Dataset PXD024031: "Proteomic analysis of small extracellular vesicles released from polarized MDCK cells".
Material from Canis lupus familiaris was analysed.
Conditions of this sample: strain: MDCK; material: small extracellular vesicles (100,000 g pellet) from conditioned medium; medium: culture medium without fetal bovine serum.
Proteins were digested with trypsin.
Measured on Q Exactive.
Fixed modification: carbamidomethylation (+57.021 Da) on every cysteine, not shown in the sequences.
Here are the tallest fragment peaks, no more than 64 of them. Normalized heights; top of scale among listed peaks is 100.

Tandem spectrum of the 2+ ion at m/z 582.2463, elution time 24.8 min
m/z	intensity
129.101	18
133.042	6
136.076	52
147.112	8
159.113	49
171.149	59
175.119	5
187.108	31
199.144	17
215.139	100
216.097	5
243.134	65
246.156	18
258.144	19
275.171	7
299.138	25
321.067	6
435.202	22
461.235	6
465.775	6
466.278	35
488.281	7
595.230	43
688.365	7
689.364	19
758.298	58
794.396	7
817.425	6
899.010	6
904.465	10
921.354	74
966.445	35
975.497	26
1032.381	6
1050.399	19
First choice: LEYYCCQK (99%)
Chemical formula: C50H74N12O16S2
Calculated monoisotopic mass: 1162.4787 Da
Explained intensity: 57%
Backbone bonds with an ion: 7 of 7
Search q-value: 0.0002
Residues whose order the peaks leave open: none
Interpreted peaks:
129.101	18	y1-H2O
133.042	6	Imm-C(cam)
136.076	52	Imm-Y
147.112	8	y1
159.113	49	unknown
171.149	59	unknown
175.119	5	unknown
187.108	31	unknown
199.144	17	unknown
215.139	100	a2
216.097	5	unknown
243.134	65	b2
246.156	18	unknown
258.144	19	y2-NH3
275.171	7	y2
299.138	25	unknown
321.067	6	internal CC
435.202	22	y3
461.235	6	unknown
465.775	6	unknown
466.278	35	unknown
488.281	7	unknown
595.230	43	y4
688.365	7	unknown
689.364	19	unknown
758.298	58	y5
794.396	7	unknown
817.425	6	unknown
899.010	6	unknown
904.465	10	unknown
921.354	74	y6
966.445	35	unknown
975.497	26	unknown
1032.381	6	y7-H2O
1050.399	19	y7